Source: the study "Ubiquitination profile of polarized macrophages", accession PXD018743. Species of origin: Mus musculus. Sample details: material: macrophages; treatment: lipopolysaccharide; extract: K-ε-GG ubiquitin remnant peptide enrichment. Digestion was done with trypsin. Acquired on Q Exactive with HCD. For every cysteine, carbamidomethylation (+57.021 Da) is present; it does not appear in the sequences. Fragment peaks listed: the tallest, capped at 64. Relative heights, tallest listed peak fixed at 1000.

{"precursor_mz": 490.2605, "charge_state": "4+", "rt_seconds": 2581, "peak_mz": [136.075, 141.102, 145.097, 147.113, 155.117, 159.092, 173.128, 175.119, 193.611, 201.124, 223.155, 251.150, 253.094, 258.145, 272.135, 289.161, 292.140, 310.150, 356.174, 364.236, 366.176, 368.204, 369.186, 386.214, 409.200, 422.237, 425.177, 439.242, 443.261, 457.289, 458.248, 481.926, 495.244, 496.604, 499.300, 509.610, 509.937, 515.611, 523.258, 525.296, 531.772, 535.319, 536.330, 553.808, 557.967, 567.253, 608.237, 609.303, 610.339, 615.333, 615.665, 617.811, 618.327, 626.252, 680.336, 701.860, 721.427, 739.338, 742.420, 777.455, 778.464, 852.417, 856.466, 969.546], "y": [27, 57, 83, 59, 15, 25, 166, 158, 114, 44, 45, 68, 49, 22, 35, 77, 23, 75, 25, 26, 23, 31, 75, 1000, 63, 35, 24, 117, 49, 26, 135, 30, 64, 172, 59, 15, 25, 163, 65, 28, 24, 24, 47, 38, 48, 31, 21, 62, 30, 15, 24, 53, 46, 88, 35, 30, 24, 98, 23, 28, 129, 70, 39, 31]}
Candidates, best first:
1. TAHDSNILHIDK[+114.0429]LPNR (confident, 99%)
Measured neutral mass: 1957.013 Da | Stretches of unproven order: T1-H3, S5-N6
Explained peaks: 145.097 is a2 | 175.119 is y1 | 193.611 is y3++ | 223.155 is internal-LH-CO | 251.150 is internal-LH | 253.094 is internal-HD | 272.135 is y2-NH3 | 289.161 is y2 | 292.140 is b3-H2O | 310.150 is b3 | 364.236 is internal-ILH | 366.176 is internal-HID | 368.204 is y3-H2O | 369.186 is y3-NH3 | 386.214 is y3 | 425.177 is b4 | 495.244 is b9++ | 499.300 is y4 | 553.808 is y8++ | 608.237 is b6-H2O | 609.303 is b11++ | 610.339 is y9++ | 626.252 is b6 | 739.338 is b7 | 852.417 is b8 | 856.466 is y6 | 969.546 is y7